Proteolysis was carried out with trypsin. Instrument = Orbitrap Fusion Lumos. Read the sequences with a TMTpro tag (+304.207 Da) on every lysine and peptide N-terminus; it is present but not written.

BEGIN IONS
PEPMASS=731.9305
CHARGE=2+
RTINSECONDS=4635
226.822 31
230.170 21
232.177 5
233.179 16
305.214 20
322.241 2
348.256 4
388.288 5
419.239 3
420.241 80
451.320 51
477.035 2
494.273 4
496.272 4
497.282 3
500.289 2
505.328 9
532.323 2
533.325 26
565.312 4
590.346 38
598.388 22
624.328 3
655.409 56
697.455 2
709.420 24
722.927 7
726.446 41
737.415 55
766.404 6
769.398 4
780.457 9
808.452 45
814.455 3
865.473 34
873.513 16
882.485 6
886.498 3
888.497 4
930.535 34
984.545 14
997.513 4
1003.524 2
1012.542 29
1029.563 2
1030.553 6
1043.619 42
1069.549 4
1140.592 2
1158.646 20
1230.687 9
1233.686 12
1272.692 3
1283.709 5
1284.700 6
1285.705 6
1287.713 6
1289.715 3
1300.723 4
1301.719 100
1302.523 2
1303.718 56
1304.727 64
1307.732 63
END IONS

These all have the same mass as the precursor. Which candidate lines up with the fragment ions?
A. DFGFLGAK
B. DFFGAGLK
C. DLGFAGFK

C (DLGFAGFK). b and y ions matched: 5 for A, 4 for B and 14 for C.

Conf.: 99%
Marked peaks: {"y1": 451.320, "y2": 598.388, "y3": 655.409, "y4": 726.446, "y5": 873.513, "y6": 930.535, "y7": 1043.619, "b1": 420.241, "b2": 533.325, "b3": 590.346, "b4": 737.415, "b5": 808.452, "b6": 865.473, "b7": 1012.542, "y4-NH3": 709.420, "a2": 505.328, "a5": 780.457, "a7": 984.545, "prec-H2O++": 722.927, "whole tag": 305.214}